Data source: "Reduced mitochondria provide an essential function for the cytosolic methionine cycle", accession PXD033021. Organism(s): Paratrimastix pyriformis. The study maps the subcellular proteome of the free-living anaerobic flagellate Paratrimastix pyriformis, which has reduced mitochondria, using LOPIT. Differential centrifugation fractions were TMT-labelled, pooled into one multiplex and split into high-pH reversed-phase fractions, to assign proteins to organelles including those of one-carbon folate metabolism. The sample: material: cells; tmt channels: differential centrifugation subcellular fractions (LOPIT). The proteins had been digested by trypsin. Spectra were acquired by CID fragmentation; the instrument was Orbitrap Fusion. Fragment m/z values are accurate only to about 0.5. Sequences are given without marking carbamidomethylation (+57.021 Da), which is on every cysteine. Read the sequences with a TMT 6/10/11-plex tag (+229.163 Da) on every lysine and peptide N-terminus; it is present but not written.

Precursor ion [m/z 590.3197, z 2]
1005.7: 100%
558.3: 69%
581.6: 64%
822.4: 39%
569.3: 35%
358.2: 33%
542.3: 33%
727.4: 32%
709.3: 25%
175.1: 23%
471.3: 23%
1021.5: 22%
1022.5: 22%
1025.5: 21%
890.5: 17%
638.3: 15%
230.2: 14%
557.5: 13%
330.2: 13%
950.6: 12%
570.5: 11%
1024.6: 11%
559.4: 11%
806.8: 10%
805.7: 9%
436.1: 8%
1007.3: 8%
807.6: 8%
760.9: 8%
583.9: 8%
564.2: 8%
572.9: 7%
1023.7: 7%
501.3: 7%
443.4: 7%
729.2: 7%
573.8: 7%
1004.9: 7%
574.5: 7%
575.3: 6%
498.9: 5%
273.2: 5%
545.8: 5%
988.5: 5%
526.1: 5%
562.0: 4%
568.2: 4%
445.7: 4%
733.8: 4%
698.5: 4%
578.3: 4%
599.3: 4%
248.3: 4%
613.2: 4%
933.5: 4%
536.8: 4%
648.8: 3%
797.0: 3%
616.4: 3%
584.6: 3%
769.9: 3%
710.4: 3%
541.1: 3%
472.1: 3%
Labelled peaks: 175.1 = y1; 638.3 = y5; 709.3 = y6; 822.4 = y7; 358.2 = b1; 471.3 = b2; 542.3 = b3; 599.3 = b4; 727.4 = b5; 890.5 = b6; 1005.7 = b7; 273.2 = y2-NH3; 436.1 = y3-NH3; 564.2 = y4-NH3; 988.5 = b7-NH3; 330.2 = a1; 443.4 = a2; 581.6 = precursor-H2O²⁺; 472.1 = b2 M+1
Sequences that fit:
1. QLAGQYDR | confident, 99%
Mods: only the fixed ones; Calculated monoisotopic mass: 1178.6247 Da; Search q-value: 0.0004; Precursor neutral mass: 1178.625 Da